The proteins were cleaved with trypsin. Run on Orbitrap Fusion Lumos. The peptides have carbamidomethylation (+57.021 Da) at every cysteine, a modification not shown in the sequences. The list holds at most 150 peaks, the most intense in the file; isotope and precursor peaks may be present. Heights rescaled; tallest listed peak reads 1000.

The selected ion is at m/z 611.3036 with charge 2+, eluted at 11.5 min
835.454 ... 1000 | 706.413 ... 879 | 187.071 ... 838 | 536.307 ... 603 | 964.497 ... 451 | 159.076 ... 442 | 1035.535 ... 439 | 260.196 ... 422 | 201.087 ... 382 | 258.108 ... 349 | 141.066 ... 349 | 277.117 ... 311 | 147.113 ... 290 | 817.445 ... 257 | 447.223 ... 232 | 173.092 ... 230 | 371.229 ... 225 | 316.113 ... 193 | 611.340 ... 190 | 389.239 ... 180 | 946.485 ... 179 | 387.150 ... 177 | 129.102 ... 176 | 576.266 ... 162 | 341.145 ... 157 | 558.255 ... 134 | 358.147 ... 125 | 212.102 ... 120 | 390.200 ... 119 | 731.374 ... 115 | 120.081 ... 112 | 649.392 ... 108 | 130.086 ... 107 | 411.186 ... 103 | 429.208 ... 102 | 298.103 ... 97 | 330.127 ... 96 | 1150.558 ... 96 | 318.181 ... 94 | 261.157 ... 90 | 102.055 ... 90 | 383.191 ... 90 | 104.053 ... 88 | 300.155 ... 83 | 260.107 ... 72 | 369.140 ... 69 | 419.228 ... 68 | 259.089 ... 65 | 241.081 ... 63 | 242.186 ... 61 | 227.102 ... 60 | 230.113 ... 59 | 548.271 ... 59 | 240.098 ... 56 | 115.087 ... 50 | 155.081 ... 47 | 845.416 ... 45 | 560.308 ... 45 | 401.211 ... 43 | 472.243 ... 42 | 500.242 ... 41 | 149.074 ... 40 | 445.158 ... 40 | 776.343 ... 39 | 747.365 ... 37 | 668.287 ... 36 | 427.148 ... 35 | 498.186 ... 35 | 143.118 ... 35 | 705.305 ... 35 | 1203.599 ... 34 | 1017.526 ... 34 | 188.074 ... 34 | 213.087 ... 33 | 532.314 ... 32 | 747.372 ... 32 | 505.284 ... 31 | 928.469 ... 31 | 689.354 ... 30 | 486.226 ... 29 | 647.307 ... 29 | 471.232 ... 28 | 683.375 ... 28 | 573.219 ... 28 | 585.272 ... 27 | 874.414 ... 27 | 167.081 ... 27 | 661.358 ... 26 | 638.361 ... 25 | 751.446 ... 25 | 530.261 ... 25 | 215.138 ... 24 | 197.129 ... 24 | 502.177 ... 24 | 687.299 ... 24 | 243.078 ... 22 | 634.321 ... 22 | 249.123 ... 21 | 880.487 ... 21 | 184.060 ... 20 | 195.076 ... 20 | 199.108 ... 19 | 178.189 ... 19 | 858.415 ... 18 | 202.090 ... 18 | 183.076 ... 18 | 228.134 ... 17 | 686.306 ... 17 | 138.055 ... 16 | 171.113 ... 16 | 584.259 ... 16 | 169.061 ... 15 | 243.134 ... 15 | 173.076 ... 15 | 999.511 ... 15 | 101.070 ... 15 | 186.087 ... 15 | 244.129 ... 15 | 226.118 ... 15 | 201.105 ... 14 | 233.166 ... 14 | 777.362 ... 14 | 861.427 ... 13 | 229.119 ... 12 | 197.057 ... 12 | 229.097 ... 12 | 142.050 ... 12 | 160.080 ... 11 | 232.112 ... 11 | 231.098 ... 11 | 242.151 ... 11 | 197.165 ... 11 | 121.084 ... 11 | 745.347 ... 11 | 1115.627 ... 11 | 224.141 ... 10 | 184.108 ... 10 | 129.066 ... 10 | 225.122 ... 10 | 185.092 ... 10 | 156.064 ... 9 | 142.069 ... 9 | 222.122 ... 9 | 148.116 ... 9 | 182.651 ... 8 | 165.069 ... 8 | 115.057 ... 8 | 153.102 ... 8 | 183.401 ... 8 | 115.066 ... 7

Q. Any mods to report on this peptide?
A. No reportable modification.

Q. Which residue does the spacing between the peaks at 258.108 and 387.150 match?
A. The gap equals 129.042 and corresponds to glutamate (E), which has a residue mass of 129.043.

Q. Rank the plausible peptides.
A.
  ADAEEGIFEIK (secure, 99%)

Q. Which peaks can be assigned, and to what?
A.
ion	m/z
y1+	147.113
y2+	260.196
y3+	389.239
y4+	536.307
y5+	649.392
y6+	706.413
y7+	835.454
y8+	964.497
y9+	1035.535
y10+	1150.558
b2+	187.071
b3+	258.108
b4+	387.150
b6+	573.219
y1-H2O+	129.102
y1-NH3+	130.086
y2-H2O+	242.186
y3-H2O+	371.229
y7-H2O+	817.445
y8-H2O+	946.485
y9-H2O+	1017.526
b2-H2O+	169.061
b3-H2O+	240.098
b4-H2O+	369.140
b5-H2O+	498.186
b7-H2O+	668.287
a2+	159.076
a3+	230.113
internal GI-CO	143.118
internal GI	171.113
internal AE-CO	173.092
internal AE-H2O	183.076
internal AE	201.087
internal EI-CO	215.138
internal EI-H2O	225.122
internal EI	243.134
internal FE-CO	249.123
internal FE	277.117
internal DAE-H2O	298.103
internal EGI	300.155
internal DAE	316.113
internal GIF	318.181
internal AEE	330.127
internal IFE	390.200
internal DAEE	445.158
internal EGIF	447.223
immonium E	102.055
immonium F	120.081
immonium F iso1	121.084
y1+ iso1	148.116
a2+ iso1	160.080
b2+ iso1	188.074
internal AE iso1	202.090

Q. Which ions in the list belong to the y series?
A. y1, y2, y3, y4, y5, y6, y7, y8, y9 and y10.

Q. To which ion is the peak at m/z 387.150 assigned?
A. At m/z 387.150 the ion is b4+, which denotes the first 4 residues (ADAE), charge 1+.